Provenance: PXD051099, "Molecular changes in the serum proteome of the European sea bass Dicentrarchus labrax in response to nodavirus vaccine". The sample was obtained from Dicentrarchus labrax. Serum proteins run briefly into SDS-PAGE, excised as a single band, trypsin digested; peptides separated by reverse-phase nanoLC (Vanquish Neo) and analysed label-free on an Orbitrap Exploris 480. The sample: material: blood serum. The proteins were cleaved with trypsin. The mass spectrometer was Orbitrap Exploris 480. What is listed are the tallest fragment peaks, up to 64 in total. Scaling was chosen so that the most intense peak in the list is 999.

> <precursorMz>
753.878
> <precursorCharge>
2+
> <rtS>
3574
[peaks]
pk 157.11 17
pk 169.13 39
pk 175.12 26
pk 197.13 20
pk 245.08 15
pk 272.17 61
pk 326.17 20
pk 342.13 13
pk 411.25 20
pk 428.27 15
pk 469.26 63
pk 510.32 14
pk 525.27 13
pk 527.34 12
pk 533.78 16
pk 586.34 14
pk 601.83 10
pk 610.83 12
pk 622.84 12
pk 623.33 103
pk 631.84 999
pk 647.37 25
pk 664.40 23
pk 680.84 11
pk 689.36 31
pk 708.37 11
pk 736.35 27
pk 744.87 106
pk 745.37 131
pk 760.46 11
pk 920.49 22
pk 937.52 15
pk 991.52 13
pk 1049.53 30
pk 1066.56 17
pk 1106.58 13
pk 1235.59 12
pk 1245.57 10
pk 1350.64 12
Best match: EDPVEC(+57.02)LHVRPR (99%)
Mods: carbamidomethylation on C6
Calculated mass: 1505.7409 Da
Intensity explained: 93%
Bonds covered: 10 of 11
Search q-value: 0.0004
Taxon: Dicentrarchus labrax
Order taken from the database: C6-L7
Annotation:
175.12  y1
272.17  y2
428.27  y3
527.34  y4
664.40  y5
937.52  y7
469.26  y7 2+
1066.56  y8
533.78  y8 2+
631.84  y10 2+
689.36  y11 2+
245.08  b2
342.13  b3
1235.59  b10
157.11  y1-H2O
411.25  y3-NH3
510.32  y4-NH3
647.37  y5-NH3
760.46  y6-NH3
920.49  y7-NH3
1049.53  y8-NH3
525.27  y8-NH3 2+
623.33  y10-NH3 2+
680.84  y11-NH3 2+
744.87  p-H2O 2+
745.37  p-NH3 2+
169.13  internal PV-CO
197.13  internal PV
326.17  internal PVE